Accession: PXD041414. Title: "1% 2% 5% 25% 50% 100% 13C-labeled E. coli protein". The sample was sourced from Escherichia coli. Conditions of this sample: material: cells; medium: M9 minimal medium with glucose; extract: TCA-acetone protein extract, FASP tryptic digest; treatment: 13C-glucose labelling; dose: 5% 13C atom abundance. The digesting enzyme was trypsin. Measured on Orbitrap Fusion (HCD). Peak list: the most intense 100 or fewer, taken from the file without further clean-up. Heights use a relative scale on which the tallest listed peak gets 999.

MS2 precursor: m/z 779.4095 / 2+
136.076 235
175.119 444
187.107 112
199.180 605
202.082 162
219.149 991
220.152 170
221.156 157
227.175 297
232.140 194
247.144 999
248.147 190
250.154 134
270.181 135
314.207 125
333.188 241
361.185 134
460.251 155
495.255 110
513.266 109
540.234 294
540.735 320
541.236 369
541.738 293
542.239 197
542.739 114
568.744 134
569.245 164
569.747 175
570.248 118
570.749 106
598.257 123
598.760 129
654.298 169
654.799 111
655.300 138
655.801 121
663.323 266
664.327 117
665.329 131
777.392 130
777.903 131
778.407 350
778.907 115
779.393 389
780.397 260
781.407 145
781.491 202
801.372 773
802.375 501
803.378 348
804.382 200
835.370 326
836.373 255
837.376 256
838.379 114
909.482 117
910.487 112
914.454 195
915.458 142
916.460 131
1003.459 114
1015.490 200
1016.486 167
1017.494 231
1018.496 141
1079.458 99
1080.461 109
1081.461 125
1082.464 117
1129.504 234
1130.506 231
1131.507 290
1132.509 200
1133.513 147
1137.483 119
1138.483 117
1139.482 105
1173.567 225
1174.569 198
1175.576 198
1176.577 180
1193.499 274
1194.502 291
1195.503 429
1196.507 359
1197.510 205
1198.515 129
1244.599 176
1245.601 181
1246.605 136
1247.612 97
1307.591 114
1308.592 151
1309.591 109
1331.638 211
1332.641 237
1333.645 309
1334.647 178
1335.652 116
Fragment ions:
175.12,y1
361.19,y3
460.25,y4
801.37,y7
914.45,y8
1015.49,y9
1173.57,y11
1244.60,y12
1331.64,y13
227.18,b2
314.21,b3
199.18,a2
802.38,y7 iso1
803.38,y7 iso2
804.38,y7 iso3
915.46,y8 iso1
916.46,y8 iso2
1016.49,y9 iso1
1174.57,y11 iso1
1175.58,y11 iso2
1176.58,y11 iso3
1245.60,y12 iso1
1246.61,y12 iso2
1247.61,y12 iso3
1332.64,y13 iso1
1333.65,y13 iso2
1334.65,y13 iso3
Plausible peptides:
1) LISAGTTLPEDVADR (confidence 0.99)
Theoretical neutral mass: 1556.8046 Da
Cleavages seen: 9 of 14
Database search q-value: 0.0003
Protein match: Holliday junction branch migration complex subunit RuvB (ruvB, P0A813)
Protein positions: 7-21
Stretches of unproven order: G5-T6, P9-D11, A13-D14